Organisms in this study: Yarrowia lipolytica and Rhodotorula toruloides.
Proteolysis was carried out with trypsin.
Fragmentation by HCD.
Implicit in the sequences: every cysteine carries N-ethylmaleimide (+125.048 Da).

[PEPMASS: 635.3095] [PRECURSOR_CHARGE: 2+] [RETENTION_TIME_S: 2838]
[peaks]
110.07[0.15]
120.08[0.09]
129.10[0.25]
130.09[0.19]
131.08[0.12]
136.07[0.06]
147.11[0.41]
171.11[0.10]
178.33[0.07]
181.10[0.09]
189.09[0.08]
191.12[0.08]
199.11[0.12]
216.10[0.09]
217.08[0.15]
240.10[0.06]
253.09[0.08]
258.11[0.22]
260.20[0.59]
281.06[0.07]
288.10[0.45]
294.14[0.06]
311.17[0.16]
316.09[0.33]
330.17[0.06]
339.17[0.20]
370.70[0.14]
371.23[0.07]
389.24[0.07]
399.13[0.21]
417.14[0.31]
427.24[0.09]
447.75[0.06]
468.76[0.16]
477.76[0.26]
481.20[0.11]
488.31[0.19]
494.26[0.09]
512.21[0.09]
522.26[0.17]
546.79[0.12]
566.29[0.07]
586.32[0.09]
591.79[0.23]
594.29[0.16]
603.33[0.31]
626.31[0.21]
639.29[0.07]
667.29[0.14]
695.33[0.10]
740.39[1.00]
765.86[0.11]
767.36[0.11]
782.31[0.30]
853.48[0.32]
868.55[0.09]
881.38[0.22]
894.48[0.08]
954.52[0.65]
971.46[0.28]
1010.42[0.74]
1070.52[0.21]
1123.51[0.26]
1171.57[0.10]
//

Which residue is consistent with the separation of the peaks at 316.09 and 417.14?
The residue mass of threonine (T) is 101.05, which matches the gap of 101.05.

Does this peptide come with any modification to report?
No reportable modification.

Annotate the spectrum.
immonium H (110.07); y1-H2O (129.10); y1-NH3 (130.09); y1 (147.11); int(HD) (253.09); y2 (260.20); a2 (288.10); b2 (316.09); y6++ (370.70); y3-H2O (371.23); y3 (389.24); b3-H2O (399.13); b3 (417.14); y7++ (427.24); y8-H2O++ (468.76); y8++ (477.76); int(HDVE) (481.20); y4 (488.31); b4-H2O (512.21); y9++ (591.79); y5 (603.33); prec-H2O++ (626.31); a5 (639.29); b5 (667.29); y6 (740.39); b6 (782.31); y7 (853.48); b7 (881.38); y8 (954.52); b8 (1010.42); b9 (1123.51)

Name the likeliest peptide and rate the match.
1. SCTIHDVELK (confident)

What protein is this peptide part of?
Aspartate--tRNA ligase, cytoplasmic (AAT19DRAFT_14258, A0A2T0AB94, Rhodotorula toruloides), residues 260 to 269 (other genes whose proteins hold it: 3).